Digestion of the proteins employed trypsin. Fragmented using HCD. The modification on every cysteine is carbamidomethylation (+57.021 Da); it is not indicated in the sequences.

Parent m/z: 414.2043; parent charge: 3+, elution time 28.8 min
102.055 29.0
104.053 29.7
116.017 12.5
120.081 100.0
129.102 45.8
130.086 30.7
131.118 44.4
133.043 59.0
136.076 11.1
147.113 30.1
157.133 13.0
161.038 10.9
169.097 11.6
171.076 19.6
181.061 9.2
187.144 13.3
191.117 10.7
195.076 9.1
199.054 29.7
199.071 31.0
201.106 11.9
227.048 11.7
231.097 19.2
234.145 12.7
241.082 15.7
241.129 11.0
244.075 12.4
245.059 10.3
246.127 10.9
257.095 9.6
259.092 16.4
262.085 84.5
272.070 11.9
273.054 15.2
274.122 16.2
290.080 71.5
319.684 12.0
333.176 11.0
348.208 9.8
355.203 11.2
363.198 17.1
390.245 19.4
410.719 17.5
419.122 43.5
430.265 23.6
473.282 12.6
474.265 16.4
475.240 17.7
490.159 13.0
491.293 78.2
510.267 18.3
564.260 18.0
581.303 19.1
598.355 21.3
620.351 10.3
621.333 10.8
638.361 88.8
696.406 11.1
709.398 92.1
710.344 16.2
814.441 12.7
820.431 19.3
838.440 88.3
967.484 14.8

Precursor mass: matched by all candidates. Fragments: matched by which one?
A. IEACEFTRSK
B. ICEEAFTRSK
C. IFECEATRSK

B (ICEEAFTRSK). b and y ions matched in the spectrum: 7 for A, 12 for B and 5 for C.

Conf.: 99%
Peaks accounted for:
| m/z | ion |
|---|---|
| 147.113 | y1 |
| 234.145 | y2 |
| 390.245 | y3 |
| 491.293 | y4 |
| 638.361 | y5 |
| 319.684 | y5++ |
| 709.398 | y6 |
| 355.203 | y6++ |
| 838.440 | y7 |
| 967.484 | y8 |
| 564.260 | y9++ |
| 274.122 | b2 |
| 129.102 | y1-H2O |
| 130.086 | y1-NH3 |
| 473.282 | y4-H2O |
| 474.265 | y4-NH3 |
| 620.351 | y5-H2O |
| 621.333 | y5-NH3 |
| 820.431 | y7-H2O |
| 410.719 | y7-H2O++ |
| 475.240 | y8-H2O++ |
| 246.127 | a2 |
| 231.097 | int(EE-CO) |
| 241.082 | int(EE-H2O) |
| 259.092 | int(EE) |
| 262.085 | int(CE-CO) |
| 272.070 | int(CE-H2O) |
| 290.080 | int(CE) |
| 419.122 | int(CEE) |
| 490.159 | int(CEEA) |
| 102.055 | E immonium |
| 120.081 | F immonium |
| 133.043 | C(cam) immonium |